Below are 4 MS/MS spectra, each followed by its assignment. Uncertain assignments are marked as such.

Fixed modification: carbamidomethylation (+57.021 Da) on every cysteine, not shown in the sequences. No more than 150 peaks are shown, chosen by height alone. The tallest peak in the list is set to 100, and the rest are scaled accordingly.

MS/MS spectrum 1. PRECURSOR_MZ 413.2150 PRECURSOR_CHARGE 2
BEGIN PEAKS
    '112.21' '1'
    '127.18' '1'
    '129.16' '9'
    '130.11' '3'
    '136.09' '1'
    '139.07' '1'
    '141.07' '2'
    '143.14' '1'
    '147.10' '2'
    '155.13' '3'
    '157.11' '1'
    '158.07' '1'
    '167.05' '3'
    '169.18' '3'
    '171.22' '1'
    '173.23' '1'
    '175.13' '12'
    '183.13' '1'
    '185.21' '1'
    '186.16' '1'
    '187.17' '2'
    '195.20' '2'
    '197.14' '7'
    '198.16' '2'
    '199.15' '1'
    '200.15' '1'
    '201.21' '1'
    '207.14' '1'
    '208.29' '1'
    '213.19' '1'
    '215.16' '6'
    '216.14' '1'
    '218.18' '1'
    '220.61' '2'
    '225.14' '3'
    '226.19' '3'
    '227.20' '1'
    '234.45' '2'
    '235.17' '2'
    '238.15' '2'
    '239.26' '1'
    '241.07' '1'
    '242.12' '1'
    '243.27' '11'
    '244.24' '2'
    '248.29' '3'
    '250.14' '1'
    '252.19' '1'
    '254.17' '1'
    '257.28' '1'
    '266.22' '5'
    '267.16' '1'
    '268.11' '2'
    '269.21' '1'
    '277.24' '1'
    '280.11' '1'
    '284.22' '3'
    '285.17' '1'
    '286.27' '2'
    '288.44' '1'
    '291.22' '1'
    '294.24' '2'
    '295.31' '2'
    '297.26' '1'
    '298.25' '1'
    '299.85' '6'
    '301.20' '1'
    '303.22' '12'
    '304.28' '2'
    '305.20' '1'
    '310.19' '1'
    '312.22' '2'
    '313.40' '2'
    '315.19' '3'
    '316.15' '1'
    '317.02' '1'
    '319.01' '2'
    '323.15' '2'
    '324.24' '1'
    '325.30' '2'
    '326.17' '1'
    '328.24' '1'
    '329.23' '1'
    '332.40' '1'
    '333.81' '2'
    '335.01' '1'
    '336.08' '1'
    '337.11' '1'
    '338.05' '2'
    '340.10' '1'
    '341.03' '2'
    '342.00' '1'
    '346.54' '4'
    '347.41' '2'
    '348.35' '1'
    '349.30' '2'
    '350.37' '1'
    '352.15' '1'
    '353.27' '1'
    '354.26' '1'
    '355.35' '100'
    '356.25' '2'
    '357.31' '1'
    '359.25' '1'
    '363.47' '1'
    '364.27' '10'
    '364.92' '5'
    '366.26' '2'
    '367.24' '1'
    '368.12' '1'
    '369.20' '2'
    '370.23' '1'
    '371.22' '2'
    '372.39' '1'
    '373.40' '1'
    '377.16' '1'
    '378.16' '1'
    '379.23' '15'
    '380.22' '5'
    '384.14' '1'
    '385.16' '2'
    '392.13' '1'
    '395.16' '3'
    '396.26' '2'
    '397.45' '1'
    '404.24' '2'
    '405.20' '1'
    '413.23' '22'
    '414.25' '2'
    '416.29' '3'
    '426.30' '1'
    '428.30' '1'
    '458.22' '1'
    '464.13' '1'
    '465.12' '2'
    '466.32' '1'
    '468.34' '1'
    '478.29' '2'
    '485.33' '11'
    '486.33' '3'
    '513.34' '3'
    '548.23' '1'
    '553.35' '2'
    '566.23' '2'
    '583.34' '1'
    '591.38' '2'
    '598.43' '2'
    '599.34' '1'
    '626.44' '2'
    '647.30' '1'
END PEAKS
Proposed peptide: no reliable match

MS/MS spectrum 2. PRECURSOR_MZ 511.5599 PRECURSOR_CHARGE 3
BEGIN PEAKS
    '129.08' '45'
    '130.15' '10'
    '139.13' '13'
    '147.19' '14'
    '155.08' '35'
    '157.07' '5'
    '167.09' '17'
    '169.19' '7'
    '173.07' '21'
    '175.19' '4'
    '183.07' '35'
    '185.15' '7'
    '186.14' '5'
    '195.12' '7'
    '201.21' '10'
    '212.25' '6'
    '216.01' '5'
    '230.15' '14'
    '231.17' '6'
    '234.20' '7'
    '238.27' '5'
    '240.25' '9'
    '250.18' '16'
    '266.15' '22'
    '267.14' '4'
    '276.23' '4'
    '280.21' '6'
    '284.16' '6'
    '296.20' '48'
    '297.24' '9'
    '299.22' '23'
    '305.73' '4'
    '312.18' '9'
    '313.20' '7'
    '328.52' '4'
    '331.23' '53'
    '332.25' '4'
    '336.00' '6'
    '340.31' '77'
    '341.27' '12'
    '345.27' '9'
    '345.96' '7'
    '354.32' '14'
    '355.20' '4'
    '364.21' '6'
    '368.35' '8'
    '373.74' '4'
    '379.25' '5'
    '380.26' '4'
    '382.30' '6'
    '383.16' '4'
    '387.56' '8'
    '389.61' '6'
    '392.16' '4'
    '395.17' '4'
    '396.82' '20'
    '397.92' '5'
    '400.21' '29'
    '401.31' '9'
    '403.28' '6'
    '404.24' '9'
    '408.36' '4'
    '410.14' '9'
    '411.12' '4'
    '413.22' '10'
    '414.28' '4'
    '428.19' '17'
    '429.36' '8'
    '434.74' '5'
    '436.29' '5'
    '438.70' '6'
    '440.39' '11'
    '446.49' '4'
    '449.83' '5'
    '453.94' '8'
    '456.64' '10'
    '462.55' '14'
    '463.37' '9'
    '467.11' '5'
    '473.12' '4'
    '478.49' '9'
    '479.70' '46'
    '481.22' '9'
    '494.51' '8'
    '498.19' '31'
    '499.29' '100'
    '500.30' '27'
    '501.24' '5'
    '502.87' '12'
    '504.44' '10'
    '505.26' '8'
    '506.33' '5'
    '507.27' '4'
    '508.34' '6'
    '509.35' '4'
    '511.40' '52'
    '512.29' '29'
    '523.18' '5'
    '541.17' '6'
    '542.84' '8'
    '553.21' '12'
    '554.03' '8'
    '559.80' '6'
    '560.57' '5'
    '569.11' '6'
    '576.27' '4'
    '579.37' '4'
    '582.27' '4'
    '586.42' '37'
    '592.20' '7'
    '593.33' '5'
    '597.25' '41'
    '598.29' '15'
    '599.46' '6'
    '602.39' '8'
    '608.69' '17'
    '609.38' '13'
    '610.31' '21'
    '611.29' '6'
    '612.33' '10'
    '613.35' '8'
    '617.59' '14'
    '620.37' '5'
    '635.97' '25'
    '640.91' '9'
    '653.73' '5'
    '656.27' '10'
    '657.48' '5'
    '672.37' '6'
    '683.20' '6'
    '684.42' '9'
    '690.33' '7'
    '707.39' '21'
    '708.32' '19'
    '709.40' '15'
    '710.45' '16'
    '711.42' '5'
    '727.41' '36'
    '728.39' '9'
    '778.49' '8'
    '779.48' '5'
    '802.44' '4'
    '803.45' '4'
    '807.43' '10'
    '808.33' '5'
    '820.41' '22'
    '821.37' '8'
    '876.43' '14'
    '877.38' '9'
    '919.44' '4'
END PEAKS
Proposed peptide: EAETKS(+79.97)PLVS(+79.97)PSK
Conf.: 90%
Other candidates: EAET(+79.97)KSPLVS(+79.97)PSK, 5%
The site of the modification is ambiguous.
Marked peaks (first sequence):
| m/z | ion |
|---|---|
| 129.08 | y1-18 |
| 147.19 | y1 |
| 173.07 | a2 |
| 183.07 | b2-18 |
| 201.21 | b2 |
| 234.20 | y2 |
| 312.18 | b3-18 |
| 331.23 | y3 |
| 400.21 | y4-98 |
| 401.31 | y4-98 M+1 |
| 404.24 | y7(2+) |
| 413.22 | b4-18 |
| 481.22 | y4-17 |
| 498.19 | y4 |
| 499.29 | y5-98 |
| 500.30 | y5-98 M+1 |
| 502.87 | y9-98(2+) |
| 597.25 | y5 |
| 598.29 | y5 M+1 |
| 612.33 | y6-98 |
| 710.45 | y6 |
| 711.42 | y6 M+1 |
| 807.43 | y7 |
| 808.33 | y7 M+1 |
| 876.43 | y8-98 |
| 877.38 | y8-98 M+1 |

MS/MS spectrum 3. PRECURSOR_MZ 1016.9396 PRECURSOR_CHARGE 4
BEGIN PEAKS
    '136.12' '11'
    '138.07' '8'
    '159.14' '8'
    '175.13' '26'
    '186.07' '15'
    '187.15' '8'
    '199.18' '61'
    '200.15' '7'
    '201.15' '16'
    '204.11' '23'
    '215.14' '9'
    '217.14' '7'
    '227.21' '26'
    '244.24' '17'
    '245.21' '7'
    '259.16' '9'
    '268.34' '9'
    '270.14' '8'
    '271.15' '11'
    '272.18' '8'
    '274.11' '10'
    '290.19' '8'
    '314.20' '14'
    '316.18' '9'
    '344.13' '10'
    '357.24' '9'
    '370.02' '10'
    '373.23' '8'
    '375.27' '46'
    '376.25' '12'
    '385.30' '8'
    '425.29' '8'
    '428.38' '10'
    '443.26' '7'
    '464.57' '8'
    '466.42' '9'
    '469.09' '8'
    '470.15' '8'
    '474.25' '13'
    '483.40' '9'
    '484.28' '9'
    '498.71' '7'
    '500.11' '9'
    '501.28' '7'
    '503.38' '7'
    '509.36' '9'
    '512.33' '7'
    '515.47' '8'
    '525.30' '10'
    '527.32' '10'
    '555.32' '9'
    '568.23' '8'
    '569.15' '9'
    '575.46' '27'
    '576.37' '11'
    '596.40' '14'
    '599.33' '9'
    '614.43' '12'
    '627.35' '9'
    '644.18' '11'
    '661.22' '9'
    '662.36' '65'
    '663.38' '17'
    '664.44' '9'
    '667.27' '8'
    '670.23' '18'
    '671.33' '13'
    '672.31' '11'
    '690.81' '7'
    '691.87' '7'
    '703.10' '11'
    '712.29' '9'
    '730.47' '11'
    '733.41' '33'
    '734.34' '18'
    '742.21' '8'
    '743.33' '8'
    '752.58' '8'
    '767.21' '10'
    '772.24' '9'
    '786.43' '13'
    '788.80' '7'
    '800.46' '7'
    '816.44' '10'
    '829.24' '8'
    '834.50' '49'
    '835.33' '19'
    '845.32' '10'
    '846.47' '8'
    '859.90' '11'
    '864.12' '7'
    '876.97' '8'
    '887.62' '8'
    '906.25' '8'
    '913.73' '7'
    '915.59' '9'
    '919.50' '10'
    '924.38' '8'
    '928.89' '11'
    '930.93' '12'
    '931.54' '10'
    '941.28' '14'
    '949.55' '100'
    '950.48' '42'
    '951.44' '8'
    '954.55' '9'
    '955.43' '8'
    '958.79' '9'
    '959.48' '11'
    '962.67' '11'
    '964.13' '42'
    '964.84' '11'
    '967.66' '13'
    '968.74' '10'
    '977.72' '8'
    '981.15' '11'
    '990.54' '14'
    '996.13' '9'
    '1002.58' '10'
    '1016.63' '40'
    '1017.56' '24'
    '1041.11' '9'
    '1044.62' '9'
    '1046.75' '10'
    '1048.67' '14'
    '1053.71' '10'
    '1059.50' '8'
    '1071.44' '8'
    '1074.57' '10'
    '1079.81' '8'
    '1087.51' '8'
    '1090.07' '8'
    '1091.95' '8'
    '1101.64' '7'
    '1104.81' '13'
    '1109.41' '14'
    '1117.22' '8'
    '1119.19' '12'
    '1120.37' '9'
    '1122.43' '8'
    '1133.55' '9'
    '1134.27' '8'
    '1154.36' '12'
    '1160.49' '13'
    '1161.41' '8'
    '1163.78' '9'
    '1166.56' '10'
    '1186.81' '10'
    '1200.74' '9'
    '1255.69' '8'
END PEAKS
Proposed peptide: no reliable match

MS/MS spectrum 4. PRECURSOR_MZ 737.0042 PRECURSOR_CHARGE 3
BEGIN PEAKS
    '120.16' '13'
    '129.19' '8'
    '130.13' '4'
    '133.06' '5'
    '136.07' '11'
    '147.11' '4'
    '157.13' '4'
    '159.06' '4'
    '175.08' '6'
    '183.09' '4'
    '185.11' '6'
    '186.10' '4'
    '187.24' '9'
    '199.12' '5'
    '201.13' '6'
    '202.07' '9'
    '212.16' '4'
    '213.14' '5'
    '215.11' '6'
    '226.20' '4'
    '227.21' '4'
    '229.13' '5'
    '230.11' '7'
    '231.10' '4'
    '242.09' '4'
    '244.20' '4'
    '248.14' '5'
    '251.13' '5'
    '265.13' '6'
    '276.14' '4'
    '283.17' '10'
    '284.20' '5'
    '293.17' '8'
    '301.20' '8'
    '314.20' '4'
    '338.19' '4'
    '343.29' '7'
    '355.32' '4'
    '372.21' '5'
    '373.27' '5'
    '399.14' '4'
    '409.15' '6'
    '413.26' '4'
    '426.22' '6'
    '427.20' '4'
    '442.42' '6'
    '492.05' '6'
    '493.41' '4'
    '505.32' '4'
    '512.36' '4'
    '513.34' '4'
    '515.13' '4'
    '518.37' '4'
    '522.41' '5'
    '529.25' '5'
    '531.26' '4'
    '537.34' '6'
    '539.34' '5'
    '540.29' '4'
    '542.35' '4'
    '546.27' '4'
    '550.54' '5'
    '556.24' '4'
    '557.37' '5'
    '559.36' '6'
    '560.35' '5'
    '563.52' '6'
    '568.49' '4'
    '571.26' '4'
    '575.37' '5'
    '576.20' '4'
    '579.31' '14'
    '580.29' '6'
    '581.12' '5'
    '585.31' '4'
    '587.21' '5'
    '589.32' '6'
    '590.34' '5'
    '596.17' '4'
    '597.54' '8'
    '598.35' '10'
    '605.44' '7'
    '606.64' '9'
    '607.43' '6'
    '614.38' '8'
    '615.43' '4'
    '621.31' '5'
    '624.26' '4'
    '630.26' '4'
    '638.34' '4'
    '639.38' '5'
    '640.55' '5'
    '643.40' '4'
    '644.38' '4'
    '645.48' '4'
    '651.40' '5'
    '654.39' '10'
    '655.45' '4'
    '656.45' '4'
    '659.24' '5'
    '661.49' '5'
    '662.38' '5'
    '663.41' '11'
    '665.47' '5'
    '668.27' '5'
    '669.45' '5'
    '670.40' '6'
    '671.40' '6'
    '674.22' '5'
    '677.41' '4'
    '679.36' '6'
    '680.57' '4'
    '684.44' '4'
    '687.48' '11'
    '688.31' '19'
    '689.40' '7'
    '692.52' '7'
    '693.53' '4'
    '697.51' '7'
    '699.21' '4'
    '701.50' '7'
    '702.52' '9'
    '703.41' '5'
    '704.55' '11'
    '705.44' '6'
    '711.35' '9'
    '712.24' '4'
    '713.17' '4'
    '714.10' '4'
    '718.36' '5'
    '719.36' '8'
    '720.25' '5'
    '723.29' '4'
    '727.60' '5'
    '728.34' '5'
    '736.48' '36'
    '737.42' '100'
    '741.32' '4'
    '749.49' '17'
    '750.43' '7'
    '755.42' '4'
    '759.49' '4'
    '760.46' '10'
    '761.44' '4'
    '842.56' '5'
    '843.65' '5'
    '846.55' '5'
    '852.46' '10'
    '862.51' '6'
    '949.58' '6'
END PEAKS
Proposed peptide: SNVASSAACSSAS(+79.97)SLGLGLAYR
Conf.: 35%
Other candidates: SNVASSAACSS(+79.97)ASSLGLGLAYR, 35%; SNVASSAACS(+79.97)SASSLGLGLAYR, 15%; SNVASSAACSSASS(+79.97)LGLGLAYR, 5%
The site of the modification is ambiguous.
Marked peaks (first sequence):
| m/z | ion |
|---|---|
| 136.07 | Imm-Y |
| 157.13 | y1-18 |
| 175.08 | y1 |
| 202.07 | b2 |
| 301.20 | b3 |
| 338.19 | y2 |
| 372.21 | b4 |
| 409.15 | y3 |
| 505.32 | y4-17 |
| 529.25 | b6-17 |
| 546.27 | b6 |
| 579.31 | y5 |
| 580.29 | y5 M+1 |
| 674.22 | b14(2+) |
| 688.31 | b8 |
| 689.40 | b8 M+1 |
| 692.52 | y6 |
| 704.55 | p-98(3+) |
| 749.49 | y7 |
| 750.43 | y7 M+1 |
| 759.49 | b16(2+) |
| 862.51 | y8 |
| 949.58 | y9 |

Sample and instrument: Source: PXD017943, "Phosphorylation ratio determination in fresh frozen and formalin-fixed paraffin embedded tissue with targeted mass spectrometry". The sample is from Homo sapiens. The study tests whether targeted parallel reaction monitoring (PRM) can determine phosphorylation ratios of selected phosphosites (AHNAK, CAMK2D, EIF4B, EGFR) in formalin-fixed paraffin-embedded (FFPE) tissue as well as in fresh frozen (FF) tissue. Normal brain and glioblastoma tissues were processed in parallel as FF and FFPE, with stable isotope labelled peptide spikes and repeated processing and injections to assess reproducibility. Tissue sections lysed in Rapigest (FFPE after xylene/ethanol deparaffinisation, 90°C), reduced, alkylated, trypsin digested, spiked with SIL peptides, C18 desalted and Fe-NTA enriched on AssayMAP Bravo; PRM on Orbitrap Fusion Lumos. Instrument of acquisition: Orbitrap Fusion Lumos. The fragment scans are low resolution (about ±0.5 m/z).